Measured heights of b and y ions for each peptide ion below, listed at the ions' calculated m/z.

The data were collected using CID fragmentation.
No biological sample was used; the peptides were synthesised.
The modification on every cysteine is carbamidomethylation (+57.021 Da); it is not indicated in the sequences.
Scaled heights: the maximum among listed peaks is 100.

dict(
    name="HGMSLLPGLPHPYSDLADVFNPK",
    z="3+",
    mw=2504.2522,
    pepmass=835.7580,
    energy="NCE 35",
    mz_array=[244.166, 253.142, 320.168, 326.128, 358.208, 360.190, 397.205, 413.160, 452.250, 453.747, 502.273, 505.277, 526.244, 553.280, 570.803, 604.345, 619.329, 634.812, 639.328, 683.338, 700.861, 719.372, 736.381, 744.377, 751.867, 790.409, 793.403, 800.394, 801.890, 856.936, 858.432, 885.446, 893.951, 903.493, 906.487, 933.973, 951.464, 990.515, 1003.539, 1018.520, 1105.552, 1140.598, 1180.081, 1184.604, 1237.651, 1268.616, 1365.668, 1400.714, 1487.746, 1502.727, 1599.780, 1712.864, 1715.857, 1769.886, 1786.895, 1866.938],
    intensity_array=[2, 1, 1, 3, 2, 1, 1, 1, 1, 2, 4, 3, 7, 1, 15, 15, 1, 1, 36, 18, 4, 4, 1, 2, 2, 7, 8, 26, 8, 1, 3, 6, 4, 8, 26, 100, 21, 28, 4, 5, 10, 16, 2, 35, 1, 3, 41, 1, 1, 2, 7, 1, 1, 1, 1, 2],
    assignment=["y2", "y4^2", "b6^2", "b3", "y3", "y6^2", "b8^2", "b4", "y8^2", "b9^2", "b10^2", "y4", "b5", "y10^2", "b11^2", "y5", "b12^2", "y11^2", "b6", "y12^2", "b13^2", "y6", "b7", "b14^2", "y13^2", "y7", "b8", "y14^2", "b15^2", "y15^2", "b16^2", "y16^2", "b17^2", "y8", "b9", "y17^2", "b18^2", "y18^2", "b10", "y9", "y10", "b11", "b22^2", "y22^2", "b12", "y11", "y12", "b13", "b14", "y13", "y14", "y15", "b16", "y16", "b17", "y17"]
)

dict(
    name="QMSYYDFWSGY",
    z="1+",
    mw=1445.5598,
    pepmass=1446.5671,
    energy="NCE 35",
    mz_array=[510.202, 512.214, 659.282, 673.265, 774.309, 788.292, 935.360, 937.373, 1100.436, 1121.440, 1187.468, 1208.472, 1265.493, 1318.509],
    intensity_array=[5, 14, 11, 5, 10, 23, 48, 33, 21, 100, 32, 82, 54, 1],
    assignment=["b4", "y4", "y5", "b5", "y6", "b6", "b7", "y7", "y8", "b8", "y9", "b9", "b10", "y10"]
)

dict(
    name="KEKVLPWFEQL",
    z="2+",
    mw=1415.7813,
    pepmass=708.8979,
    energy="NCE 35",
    mz_array=[258.145, 260.160, 348.226, 386.240, 389.203, 441.266, 485.308, 514.800, 536.271, 579.321, 580.329, 598.392, 643.351, 644.850, 695.445, 722.351, 819.404, 881.524, 932.488, 1028.593, 1031.556, 1157.635, 1159.651, 1285.694, 1288.694],
    intensity_array=[5, 4, 1, 6, 2, 1, 8, 2, 5, 7, 31, 84, 41, 1, 3, 2, 100, 13, 19, 17, 2, 18, 4, 1, 5],
    assignment=["b2", "y2", "b6^2", "b3", "y3", "b7^2", "b4", "b8^2", "y4", "b9^2", "y9^2", "b5", "b10^2", "y10^2", "b6", "y5", "y6", "b7", "y7", "b8", "y8", "b9", "y9", "b10", "y10"]
)

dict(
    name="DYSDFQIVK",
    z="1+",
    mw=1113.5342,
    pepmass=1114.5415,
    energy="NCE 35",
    mz_array=[359.265, 366.130, 481.157, 487.324, 628.225, 634.392, 749.419, 756.284, 836.451, 869.368, 968.436, 999.515],
    intensity_array=[7, 3, 8, 9, 27, 62, 9, 47, 18, 92, 37, 100],
    assignment=["y3", "b3", "b4", "y4", "b5", "y5", "y6", "b6", "y7", "b7", "b8", "y8"]
)

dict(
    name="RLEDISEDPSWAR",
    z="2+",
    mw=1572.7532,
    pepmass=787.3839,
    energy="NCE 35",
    mz_array=[246.156, 270.192, 366.177, 399.235, 422.214, 430.698, 432.235, 474.215, 514.262, 528.254, 588.270, 616.320, 627.346, 700.328, 709.333, 714.378, 731.347, 843.421, 860.390, 947.422, 958.448, 1055.500, 1060.506, 1142.532, 1175.533, 1304.575, 1328.612, 1399.649, 1417.659],
    intensity_array=[1, 1, 1, 2, 1, 1, 1, 1, 13, 1, 1, 100, 2, 1, 1, 2, 3, 5, 1, 1, 95, 1, 12, 1, 2, 1, 1, 1, 1],
    assignment=["y2", "b2", "y6^2", "b3", "b7^2", "y7^2", "y3", "y8^2", "b4", "b9^2", "y10^2", "y5", "b5", "b12^2", "y12^2", "b6", "y6", "b7", "y7", "y8", "b8", "b9", "y9", "b10", "y10", "y11", "b11", "b12", "y12"]
)

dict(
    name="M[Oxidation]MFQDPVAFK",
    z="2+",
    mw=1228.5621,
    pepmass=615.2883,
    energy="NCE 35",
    mz_array=[279.083, 281.173, 294.181, 365.218, 402.716, 426.152, 464.287, 541.771, 554.210, 561.340, 669.237, 676.366, 766.290, 804.425, 865.358, 936.395, 951.493, 1082.534, 1083.464],
    intensity_array=[27, 1, 13, 16, 1, 24, 3, 26, 14, 56, 31, 30, 1, 33, 15, 15, 100, 2, 20],
    assignment=["b2", "y5^2", "y2", "y3", "y7^2", "b3", "y4", "y9^2", "b4", "y5", "b5", "y6", "b6", "y7", "b7", "b8", "y8", "y9", "b9"]
)

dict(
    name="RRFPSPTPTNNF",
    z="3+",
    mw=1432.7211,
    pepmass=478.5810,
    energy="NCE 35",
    mz_array=[157.108, 166.086, 279.169, 280.129, 313.210, 322.685, 371.211, 394.172, 421.735, 460.278, 470.262, 495.220, 520.785, 557.331, 577.807, 592.273, 644.363, 693.320, 741.415, 790.373, 842.463, 877.405, 1121.526],
    intensity_array=[1, 20, 1, 11, 1, 1, 2, 2, 95, 2, 1, 1, 69, 1, 100, 5, 1, 1, 1, 1, 1, 1, 1],
    assignment=["b2^2", "y1", "b4^2", "y2", "b2", "b5^2", "b6^2", "y3", "b7^2", "b3", "b8^2", "y4", "b9^2", "b4", "b10^2", "y5", "b5", "y6", "b6", "y7", "b7", "y8", "y10"]
)

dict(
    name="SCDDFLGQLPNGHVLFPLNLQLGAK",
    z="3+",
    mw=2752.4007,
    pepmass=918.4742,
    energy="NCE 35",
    mz_array=[315.203, 363.097, 388.255, 428.766, 477.293, 478.124, 516.314, 550.827, 607.369, 625.192, 629.398, 721.312, 738.276, 743.441, 753.943, 770.846, 795.298, 810.965, 827.388, 856.525, 859.491, 900.922, 923.356, 949.449, 953.578, 980.062, 1005.991, 1008.573, 1036.440, 1065.115, 1100.646, 1119.554, 1133.493, 1138.649, 1196.163, 1213.730, 1240.126, 1247.536, 1253.676, 1268.636, 1304.558, 1312.799, 1333.692, 1441.616, 1449.858, 1540.685, 1620.922, 1653.769, 1717.975, 1800.837, 1897.890],
    intensity_array=[1, 1, 2, 1, 3, 5, 1, 2, 4, 6, 1, 4, 14, 2, 3, 2, 5, 2, 4, 2, 77, 18, 1, 1, 32, 8, 1, 100, 16, 34, 18, 1, 1, 13, 10, 9, 2, 2, 26, 1, 1, 4, 1, 1, 1, 1, 1, 1, 1, 1, 1],
    assignment=["y6^2", "b3", "y4", "y8^2", "y9^2", "b4", "y5", "y10^2", "y11^2", "b5", "y6", "b13^2", "b6", "y7", "y14^2", "b14^2", "b7", "y15^2", "b15^2", "y8", "y16^2", "b16^2", "b8", "b17^2", "y9", "y18^2", "b18^2", "y19^2", "b9", "y20^2", "y10", "b20^2", "b10", "y21^2", "y22^2", "y11", "b22^2", "b11", "y23^2", "b23^2", "b12", "y12", "y24^2", "b13", "y13", "b14", "y15", "b15", "y16", "b16", "b17"]
)

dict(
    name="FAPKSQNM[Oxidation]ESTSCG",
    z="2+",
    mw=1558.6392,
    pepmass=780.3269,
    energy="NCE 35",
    mz_array=[219.113, 236.070, 316.166, 323.102, 387.201, 424.150, 444.261, 511.182, 525.240, 531.293, 568.756, 619.280, 622.748, 640.224, 659.351, 662.796, 671.274, 706.793, 742.811, 773.394, 787.260, 901.303, 920.429, 1029.361, 1049.472, 1116.393, 1136.504, 1237.552, 1244.488, 1324.584, 1341.541, 1412.578],
    intensity_array=[1, 2, 1, 3, 1, 2, 1, 2, 1, 1, 1, 1, 1, 2, 3, 7, 100, 2, 6, 1, 1, 4, 2, 1, 4, 4, 3, 5, 1, 5, 3, 1],
    assignment=["b2", "y2", "b3", "y3", "b7^2", "y4", "b4", "y5", "b9^2", "b5", "b10^2", "b11^2", "y11^2", "y6", "b6", "b12^2", "y12^2", "y13^2", "b13^2", "b7", "y7", "y8", "b8", "y9", "b9", "y10", "b10", "b11", "y11", "b12", "y12", "y13"]
)

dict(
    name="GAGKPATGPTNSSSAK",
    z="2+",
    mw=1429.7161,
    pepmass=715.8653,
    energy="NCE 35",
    mz_array=[314.182, 392.214, 411.235, 424.709, 482.272, 510.751, 520.262, 559.278, 583.320, 607.294, 640.341, 642.813, 651.836, 694.337, 737.394, 838.442, 848.411, 949.458, 1020.496, 1117.548, 1302.665],
    intensity_array=[7, 5, 3, 1, 7, 6, 1, 1, 6, 2, 7, 7, 11, 21, 3, 1, 17, 4, 7, 100, 2],
    assignment=["b4", "y4", "b5", "y9^2", "b6", "y11^2", "b12^2", "y12^2", "b7", "b14^2", "b8", "b15^2", "y14^2", "y7", "b9", "b10", "y9", "y10", "y11", "y12", "y14"]
)

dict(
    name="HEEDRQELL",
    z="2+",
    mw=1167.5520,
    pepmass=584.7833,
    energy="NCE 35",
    mz_array=[245.186, 256.093, 267.109, 374.229, 387.211, 396.151, 398.173, 462.694, 502.287, 511.178, 516.254, 519.236, 658.388, 667.279, 773.415, 795.338, 902.458, 924.381, 1031.500, 1037.465],
    intensity_array=[3, 1, 16, 1, 1, 3, 2, 44, 2, 13, 1, 100, 13, 2, 6, 2, 34, 6, 23, 2],
    assignment=["y2", "b4^2", "b2", "y3", "y6^2", "b3", "b6^2", "b7^2", "y4", "b4", "y8^2", "b8^2", "y5", "b5", "y6", "b6", "y7", "b7", "y8", "b8"]
)

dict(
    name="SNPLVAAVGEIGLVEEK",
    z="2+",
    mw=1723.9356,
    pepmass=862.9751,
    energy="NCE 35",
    mz_array=[276.155, 299.135, 405.198, 412.219, 487.264, 504.266, 511.287, 572.316, 582.325, 607.835, 617.350, 653.362, 657.369, 674.372, 752.430, 762.438, 787.456, 809.452, 819.459, 916.499, 938.494, 973.520, 1051.578, 1072.589, 1108.600, 1143.626, 1214.663, 1221.684, 1313.731, 1320.752, 1426.815, 1449.795, 1523.868, 1578.837, 1637.911],
    intensity_array=[2, 1, 19, 3, 1, 16, 9, 1, 7, 1, 21, 16, 1, 47, 44, 31, 19, 19, 2, 24, 17, 100, 29, 29, 17, 23, 31, 18, 8, 37, 1, 7, 1, 5, 1],
    assignment=["y2", "b3", "y3", "b4", "y9^2", "y4", "b5", "y11^2", "b6", "y12^2", "y5", "b7", "y13^2", "y6", "b8", "y15^2", "y7", "b9", "y16^2", "y8", "b10", "y9", "b11", "y10", "b12", "y11", "y12", "b13", "y13", "b14", "y14", "b15", "y15", "b16", "y16"]
)

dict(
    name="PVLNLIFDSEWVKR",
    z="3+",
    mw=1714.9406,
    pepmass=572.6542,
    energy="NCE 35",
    mz_array=[175.119, 197.128, 201.645, 294.684, 303.214, 310.213, 359.206, 402.722, 424.255, 460.235, 533.769, 537.340, 588.362, 590.311, 646.854, 650.424, 703.875, 717.404, 760.417, 771.422, 797.492, 804.436, 809.951, 912.519, 919.463, 999.551, 1066.532, 1128.594, 1179.616, 1292.700, 1314.673, 1413.741, 1519.827],
    intensity_array=[1, 5, 1, 1, 2, 2, 1, 10, 2, 2, 8, 5, 5, 4, 7, 3, 18, 2, 100, 1, 1, 4, 17, 3, 4, 1, 6, 1, 1, 1, 1, 1, 1],
    assignment=["y1", "b2", "y3^2", "y4^2", "y2", "b3", "y5^2", "y6^2", "b4", "y7^2", "y8^2", "b5", "y4", "y9^2", "y10^2", "b6", "y11^2", "y5", "y12^2", "b13^2", "b7", "y6", "y13^2", "b8", "y7", "b9", "y8", "b10", "y9", "y10", "b11", "b12", "y12"]
)

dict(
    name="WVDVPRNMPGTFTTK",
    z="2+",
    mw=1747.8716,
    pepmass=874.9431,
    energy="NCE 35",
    mz_array=[248.160, 286.155, 349.208, 376.203, 401.182, 441.723, 496.277, 500.250, 597.303, 597.324, 625.322, 627.308, 654.346, 674.856, 700.843, 732.369, 751.366, 751.398, 753.404, 781.903, 801.890, 867.447, 882.439, 996.482, 998.488, 1095.540, 1152.562, 1152.583, 1249.636, 1253.609, 1348.704, 1400.678, 1463.731, 1501.726, 1562.800, 1602.773],
    intensity_array=[1, 3, 6, 1, 12, 1, 4, 4, 4, 4, 11, 1, 4, 100, 1, 19, 35, 35, 3, 2, 9, 31, 1, 1, 28, 3, 6, 6, 31, 7, 3, 10, 6, 7, 1, 5],
    assignment=["y2", "b2", "y3", "y7^2", "b3", "y8^2", "y4", "b4", "b5", "y5", "y11^2", "b11^2", "y6", "y12^2", "b12^2", "y13^2", "b13^2", "y7", "b6", "y14^2", "b14^2", "b7", "y8", "y9", "b8", "b9", "b10", "y10", "y11", "b11", "y12", "b12", "y13", "b13", "y14", "b14"]
)